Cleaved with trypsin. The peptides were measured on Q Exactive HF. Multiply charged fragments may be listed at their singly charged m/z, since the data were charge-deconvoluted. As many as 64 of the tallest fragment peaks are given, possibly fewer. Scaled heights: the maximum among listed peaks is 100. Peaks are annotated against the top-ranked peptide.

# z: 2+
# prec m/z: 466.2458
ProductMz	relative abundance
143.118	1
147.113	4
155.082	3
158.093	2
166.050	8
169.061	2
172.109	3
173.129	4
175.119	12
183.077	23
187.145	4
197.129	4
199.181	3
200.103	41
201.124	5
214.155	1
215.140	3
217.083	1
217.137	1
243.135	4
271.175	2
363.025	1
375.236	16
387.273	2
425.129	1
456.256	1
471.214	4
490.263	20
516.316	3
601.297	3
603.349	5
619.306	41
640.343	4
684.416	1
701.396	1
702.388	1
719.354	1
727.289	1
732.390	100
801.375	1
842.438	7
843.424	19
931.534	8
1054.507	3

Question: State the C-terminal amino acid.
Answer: R, arginine.

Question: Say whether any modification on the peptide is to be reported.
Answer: None.

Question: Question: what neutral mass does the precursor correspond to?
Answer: Take the m/z, subtract 1.00728, multiply what remains by 2, and you get 930.477 Da.

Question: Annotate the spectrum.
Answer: y1 = 175.119, y3 = 375.236, y4 = 490.263, y5 = 619.306, y6 = 732.390, b2 = 200.103, y1-NH3 = 158.093, y2-NH3 = 271.175, y5-H2O = 601.297, y7-H2O = 842.438, y7-NH3 = 843.424, b2-NH3 = 183.077, a2 = 172.109, internal-SL-CO = 173.129, internal-SL = 201.124, internal-IE-CO = 215.140, internal-IE = 243.135

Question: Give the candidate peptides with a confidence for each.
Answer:
* AQIEDSLR (near certain)

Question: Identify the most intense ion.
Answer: The ion y6 gives the peak at m/z 732.390; it corresponds to the last 6 residues (IEDSLR), charge 1+.

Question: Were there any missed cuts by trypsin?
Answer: Missed sites: 0.

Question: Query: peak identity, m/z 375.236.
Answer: mz=375.236; ion=y3; description=the last 3 residues (SLR), charge 1+